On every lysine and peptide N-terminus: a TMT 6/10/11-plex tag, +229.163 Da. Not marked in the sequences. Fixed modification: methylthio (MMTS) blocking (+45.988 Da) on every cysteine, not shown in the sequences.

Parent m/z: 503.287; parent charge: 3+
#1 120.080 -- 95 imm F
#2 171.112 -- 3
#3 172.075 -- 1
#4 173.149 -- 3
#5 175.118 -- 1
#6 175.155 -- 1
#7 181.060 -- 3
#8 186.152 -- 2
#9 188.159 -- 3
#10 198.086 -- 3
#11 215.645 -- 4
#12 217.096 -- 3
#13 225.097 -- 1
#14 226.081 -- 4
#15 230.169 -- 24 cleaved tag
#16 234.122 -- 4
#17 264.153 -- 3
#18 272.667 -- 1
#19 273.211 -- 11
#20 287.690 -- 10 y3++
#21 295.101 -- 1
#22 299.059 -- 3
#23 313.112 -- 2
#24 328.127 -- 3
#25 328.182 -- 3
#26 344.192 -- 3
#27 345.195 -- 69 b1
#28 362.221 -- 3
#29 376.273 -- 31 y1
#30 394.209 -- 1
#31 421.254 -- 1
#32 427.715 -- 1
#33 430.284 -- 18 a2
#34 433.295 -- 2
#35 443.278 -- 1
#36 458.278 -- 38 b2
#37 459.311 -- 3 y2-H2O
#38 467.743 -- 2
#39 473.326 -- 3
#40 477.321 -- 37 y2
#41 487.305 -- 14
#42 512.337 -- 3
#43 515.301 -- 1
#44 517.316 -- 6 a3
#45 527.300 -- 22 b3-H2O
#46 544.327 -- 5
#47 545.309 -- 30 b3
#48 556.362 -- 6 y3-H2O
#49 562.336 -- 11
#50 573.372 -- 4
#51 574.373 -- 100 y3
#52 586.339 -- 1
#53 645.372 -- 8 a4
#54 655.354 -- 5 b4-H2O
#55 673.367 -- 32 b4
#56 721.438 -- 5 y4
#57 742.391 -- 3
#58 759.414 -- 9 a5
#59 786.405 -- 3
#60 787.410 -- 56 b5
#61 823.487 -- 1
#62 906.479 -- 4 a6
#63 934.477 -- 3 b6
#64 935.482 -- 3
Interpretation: DISQNFPTK (confident, 99%)
Elemental formula: C62[13C]8H112N14[15N]2O20
Calculated mass: 1506.8448 Da
Matched intensity: 82%
Cleavages seen: 8 of 8
Observed mass: 1506.839 Da
Residues whose order the peaks leave open: none

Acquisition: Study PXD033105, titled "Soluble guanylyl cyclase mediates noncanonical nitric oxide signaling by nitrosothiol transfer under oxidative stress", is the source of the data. Organisms in this study: Mus musculus and Rattus norvegicus. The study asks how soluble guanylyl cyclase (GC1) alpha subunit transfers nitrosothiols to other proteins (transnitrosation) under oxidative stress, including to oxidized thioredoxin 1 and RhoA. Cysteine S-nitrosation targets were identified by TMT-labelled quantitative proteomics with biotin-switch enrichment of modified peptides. For digestion, trypsin was used. The experiment used Q Exactive HF as its mass spectrometer.